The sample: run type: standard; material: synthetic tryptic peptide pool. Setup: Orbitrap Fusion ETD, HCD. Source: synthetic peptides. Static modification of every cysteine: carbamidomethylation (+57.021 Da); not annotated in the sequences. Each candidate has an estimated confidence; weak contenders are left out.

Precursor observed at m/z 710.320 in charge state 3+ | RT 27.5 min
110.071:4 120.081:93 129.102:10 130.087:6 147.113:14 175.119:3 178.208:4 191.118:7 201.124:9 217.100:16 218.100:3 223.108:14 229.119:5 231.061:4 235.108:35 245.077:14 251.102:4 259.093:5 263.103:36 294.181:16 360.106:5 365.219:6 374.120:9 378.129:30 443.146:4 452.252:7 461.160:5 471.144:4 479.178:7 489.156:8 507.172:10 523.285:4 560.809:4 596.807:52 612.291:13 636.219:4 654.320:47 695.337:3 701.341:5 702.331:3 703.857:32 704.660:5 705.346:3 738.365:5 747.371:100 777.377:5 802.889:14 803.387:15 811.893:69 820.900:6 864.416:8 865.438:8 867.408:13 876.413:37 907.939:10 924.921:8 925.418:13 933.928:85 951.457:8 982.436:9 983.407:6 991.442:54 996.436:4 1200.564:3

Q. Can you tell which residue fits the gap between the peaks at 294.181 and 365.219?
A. The residue matching the gap of 71.038 is alanine (A), residue mass 71.037.

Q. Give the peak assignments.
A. 120.081 -> immonium F, 129.102 -> y1-H2O, 130.087 -> y1-NH3, 147.113 -> y1, 231.061 -> int. DD, 235.108 -> a2, 245.077 -> int. DE, 259.093 -> int. EE, 263.103 -> b2, 294.181 -> y2, 360.106 -> int. DDE, 365.219 -> y3, 374.120 -> int. DEE, 378.129 -> b3, 452.252 -> y4, 479.178 -> a4, 507.172 -> b4, 523.285 -> y5, 596.807 -> y12++, 636.219 -> b5, 654.320 -> y13++, 695.337 -> y14-NH3++, 703.857 -> y14++, 738.365 -> y15-H2O++, 747.371 -> y15++, 802.889 -> y16-H2O++, 803.387 -> y16-NH3++, 811.893 -> y16++, 865.438 -> y9, 867.408 -> y17-H2O++, 876.413 -> y17++, 924.921 -> y18-H2O++, 925.418 -> y18-NH3++, 933.928 -> y18++, 982.436 -> y19-H2O++, 983.407 -> b19-NH3++, 991.442 -> y19++

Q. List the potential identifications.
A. FDDEESVDGNRPSSAASAFK
Confidence: very high, 99%

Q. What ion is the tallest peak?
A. The peak at m/z 747.371 belongs to y15++, i.e. the last 15 residues (SVDGNRPSSAASAFK), charge 2+.

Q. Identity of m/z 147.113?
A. Peak m/z 147.113 -> y1: the last residue (K), charge 1+.

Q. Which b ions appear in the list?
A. b2, b3, b4 and b5.

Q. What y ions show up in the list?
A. y1, y2, y3, y4, y5, y9, y12, y13, y14, y15, y16, y17, y18 and y19.